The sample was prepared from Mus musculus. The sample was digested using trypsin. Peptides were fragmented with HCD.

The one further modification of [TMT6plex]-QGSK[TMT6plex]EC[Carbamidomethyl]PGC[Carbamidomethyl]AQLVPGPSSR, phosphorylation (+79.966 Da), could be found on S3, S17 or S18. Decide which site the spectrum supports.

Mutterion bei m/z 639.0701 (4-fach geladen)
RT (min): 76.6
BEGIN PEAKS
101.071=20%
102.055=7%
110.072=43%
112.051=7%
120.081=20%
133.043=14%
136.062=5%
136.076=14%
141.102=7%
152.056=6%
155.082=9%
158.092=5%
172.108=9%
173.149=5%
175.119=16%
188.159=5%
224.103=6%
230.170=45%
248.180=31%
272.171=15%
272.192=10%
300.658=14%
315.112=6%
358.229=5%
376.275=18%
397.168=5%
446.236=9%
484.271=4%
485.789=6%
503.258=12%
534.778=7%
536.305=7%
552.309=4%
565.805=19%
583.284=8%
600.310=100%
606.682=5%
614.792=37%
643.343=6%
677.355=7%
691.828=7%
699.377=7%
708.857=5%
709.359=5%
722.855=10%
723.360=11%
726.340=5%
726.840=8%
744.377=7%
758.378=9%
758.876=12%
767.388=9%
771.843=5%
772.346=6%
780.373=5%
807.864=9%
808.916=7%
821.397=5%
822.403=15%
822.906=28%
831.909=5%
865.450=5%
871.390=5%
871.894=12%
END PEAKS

Compatible with y6++ at 300.658, y6 at 600.310 and b6++ at 614.792: S3. Not compatible: S17. Putting the modification on S3 matches y6++ at 300.658, y6 at 600.310 and b6++ at 614.792; putting it on S18 does not. S3 is the modified position, so the peptide reads [TMT6plex]-QGS[Phospho]K[TMT6plex]EC[Carbamidomethyl]PGC[Carbamidomethyl]AQLVPGPSSR.

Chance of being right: 99%
Peak annotations: 600.310 (y6) | 230.170 (intact tag) | 614.792 (b6++) | 822.906 (b11-H3PO4++ iso1) | 101.071 (immonium Q) | 565.805 (b6-H3PO4++) | 175.119 (y1) | 822.403 (b11-H3PO4++) | 133.043 (immonium C(cam)) | 300.658 (y6++) | 503.258 (y5) | 758.876 (b10-H3PO4++ iso1) | 723.360 (b9-H3PO4++ iso1) | 722.855 (b9-H3PO4++) | 758.378 (b10-H3PO4++) | 446.236 (y4) | 807.864 (y15++) | 583.284 (y6-NH3) | 102.055 (immonium E) | 534.778 (b5++) | 699.377 (y7) | 691.828 (b8++) | 315.112 (int(C[Carbamidomethyl]PG)) | 772.346 (b9++ iso1) | 485.789 (b5-H3PO4++) | 871.390 (b11++) | 358.229 (b1) | 771.843 (b9++) | 158.092 (y1-NH3) | 484.271 (b3-H3PO4)